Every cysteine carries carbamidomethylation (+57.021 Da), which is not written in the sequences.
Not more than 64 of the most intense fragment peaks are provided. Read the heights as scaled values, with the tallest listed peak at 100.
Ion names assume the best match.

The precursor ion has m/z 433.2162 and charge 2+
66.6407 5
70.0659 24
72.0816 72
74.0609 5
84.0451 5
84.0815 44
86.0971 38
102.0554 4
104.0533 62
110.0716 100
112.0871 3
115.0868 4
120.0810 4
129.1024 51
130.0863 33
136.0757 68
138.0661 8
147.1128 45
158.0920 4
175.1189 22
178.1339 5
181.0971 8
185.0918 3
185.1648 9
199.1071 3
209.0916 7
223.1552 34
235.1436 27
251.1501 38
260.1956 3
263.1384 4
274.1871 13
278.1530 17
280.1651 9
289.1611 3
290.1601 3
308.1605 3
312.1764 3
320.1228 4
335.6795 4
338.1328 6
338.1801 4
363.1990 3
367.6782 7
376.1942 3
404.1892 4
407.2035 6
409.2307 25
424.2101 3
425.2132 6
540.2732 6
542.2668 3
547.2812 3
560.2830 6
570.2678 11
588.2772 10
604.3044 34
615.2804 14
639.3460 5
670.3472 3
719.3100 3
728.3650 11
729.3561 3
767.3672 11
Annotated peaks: 147.1128 -> y1; 278.1530 -> y2; 615.2804 -> y5; 728.3650 -> y6; 251.1501 -> b2; 338.1801 -> b3; 425.2132 -> b4; 588.2772 -> b5; 129.1024 -> y1-H2O; 130.0863 -> y1-NH3; 407.2035 -> b4-H2O; 570.2678 -> b5-H2O; 223.1552 -> a2; 560.2830 -> a5; 424.2101 -> precursor-H2O²⁺; 320.1228 -> SSY-H2O internal; 338.1328 -> SSY internal; 84.0815 -> K-NH3 immonium; 86.0971 -> L/I immonium; 104.0533 -> M immonium; 110.0716 -> H immonium; 136.0757 -> Y immonium
Rank 1: HLSSYMK (99%)
Modifications: none
Molecular formula: C38H60N10O11S
Error: +1.7 ppm
Cleavages seen: 6 of 6
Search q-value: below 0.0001
Residues the ladder does not order: none

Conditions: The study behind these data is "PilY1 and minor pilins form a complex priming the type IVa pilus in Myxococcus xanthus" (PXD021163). The analysed material came from Myxococcus xanthus DK 1622. Sample conditions: strain: DK1622 derivative. Proteolytic enzyme: trypsin. These spectra were measured on Q Exactive.